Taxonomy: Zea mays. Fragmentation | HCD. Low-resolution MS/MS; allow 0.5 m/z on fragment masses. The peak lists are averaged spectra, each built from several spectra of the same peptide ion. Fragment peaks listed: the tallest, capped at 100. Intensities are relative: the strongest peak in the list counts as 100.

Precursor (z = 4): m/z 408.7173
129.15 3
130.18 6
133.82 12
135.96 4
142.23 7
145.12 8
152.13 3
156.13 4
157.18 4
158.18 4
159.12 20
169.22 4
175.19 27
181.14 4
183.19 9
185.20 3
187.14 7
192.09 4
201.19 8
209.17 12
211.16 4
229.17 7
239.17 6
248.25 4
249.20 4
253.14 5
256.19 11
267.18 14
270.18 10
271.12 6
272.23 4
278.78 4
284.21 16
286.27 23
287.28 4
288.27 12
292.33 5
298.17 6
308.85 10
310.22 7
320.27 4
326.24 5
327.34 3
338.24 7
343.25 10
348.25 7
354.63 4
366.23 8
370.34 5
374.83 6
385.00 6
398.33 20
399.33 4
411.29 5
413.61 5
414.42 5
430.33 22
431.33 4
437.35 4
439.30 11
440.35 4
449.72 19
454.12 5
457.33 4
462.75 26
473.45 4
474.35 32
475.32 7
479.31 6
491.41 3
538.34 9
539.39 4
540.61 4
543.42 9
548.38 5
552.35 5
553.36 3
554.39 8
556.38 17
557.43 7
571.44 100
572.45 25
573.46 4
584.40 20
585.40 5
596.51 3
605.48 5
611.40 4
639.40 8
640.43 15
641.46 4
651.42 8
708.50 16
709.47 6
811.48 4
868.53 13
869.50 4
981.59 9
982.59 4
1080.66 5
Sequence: LTAHEVLC[Carbamidomethyl]HPWIR [99%]
Modified residues: carbamidomethylation on C8
Calculated mass: 1630.8402 Da
Share of listed intensity explained: 42%
Bonds covered: 10 of 12
Order not shown by the fragments: L1-A3
Peak labels: y1-H2O 157.18; y1-NH3 158.18; immonium W 159.12; y1 175.19; y2-H2O 270.18; b3 286.27; y2 288.27; b6 2+ 326.24; y3-NH3 457.33; b8 2+ 462.75; y3 474.35; y3 isotope 475.32; y7 2+ 491.41; b5 552.35; y4-NH3 554.39; y4 571.44; y4 isotope 572.45; y9 2+ 605.48; b6 651.42; y5 708.50; y6 868.53; y6 isotope 869.50; y7 981.59; y7 isotope 982.59; y8 1080.66